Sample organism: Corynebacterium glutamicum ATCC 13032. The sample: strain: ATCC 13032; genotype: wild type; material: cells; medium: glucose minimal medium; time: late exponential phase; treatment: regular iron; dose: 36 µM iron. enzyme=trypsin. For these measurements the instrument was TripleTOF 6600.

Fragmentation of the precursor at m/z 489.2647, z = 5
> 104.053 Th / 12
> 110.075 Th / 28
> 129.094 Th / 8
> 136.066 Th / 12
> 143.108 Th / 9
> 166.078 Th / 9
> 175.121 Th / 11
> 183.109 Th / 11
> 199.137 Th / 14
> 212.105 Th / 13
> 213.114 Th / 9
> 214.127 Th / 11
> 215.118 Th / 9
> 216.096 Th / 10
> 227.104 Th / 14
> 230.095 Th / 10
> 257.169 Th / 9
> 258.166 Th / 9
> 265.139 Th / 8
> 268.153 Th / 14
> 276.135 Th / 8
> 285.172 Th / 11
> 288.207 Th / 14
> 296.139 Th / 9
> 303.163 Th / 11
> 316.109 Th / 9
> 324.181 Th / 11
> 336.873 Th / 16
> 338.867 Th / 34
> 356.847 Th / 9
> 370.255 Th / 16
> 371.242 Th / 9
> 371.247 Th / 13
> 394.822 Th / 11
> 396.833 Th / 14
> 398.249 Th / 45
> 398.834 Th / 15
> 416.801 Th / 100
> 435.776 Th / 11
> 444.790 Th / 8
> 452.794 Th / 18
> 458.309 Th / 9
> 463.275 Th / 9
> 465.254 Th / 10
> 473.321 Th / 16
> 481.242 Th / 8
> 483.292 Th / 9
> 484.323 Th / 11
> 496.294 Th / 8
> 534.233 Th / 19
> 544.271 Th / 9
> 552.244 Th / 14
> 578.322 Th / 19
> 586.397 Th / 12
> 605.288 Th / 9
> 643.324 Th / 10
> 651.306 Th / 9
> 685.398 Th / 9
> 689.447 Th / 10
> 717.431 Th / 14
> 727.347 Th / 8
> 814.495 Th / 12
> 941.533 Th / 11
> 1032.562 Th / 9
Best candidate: GRAIIPNNVNHPESEPMIIGRK
Confidence: 0.90
PTMs: none
Chemical formula: C105H176N34O31S
Precursor mass error: -3.7 ppm
Share of listed intensity explained: 21%
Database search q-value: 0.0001
Protein match: Phosphomethylpyrimidine synthase (thiC, Q8NQW7)
Position in protein: 151-172
Order not fixed by the main ion series: G1-R2, I5-N10, H11-E15, I19-K22
Annotated peaks: y4 at 473.321; y5 at 586.397; y6 at 717.431; y7 at 814.495; y12³⁺ at 465.254; b2 at 214.127; b3 at 285.172; b4 at 398.249; y8-H2O²⁺ at 463.275; b10-NH3 at 1032.562; a3 at 257.169; a4 at 370.255; M immonium at 104.053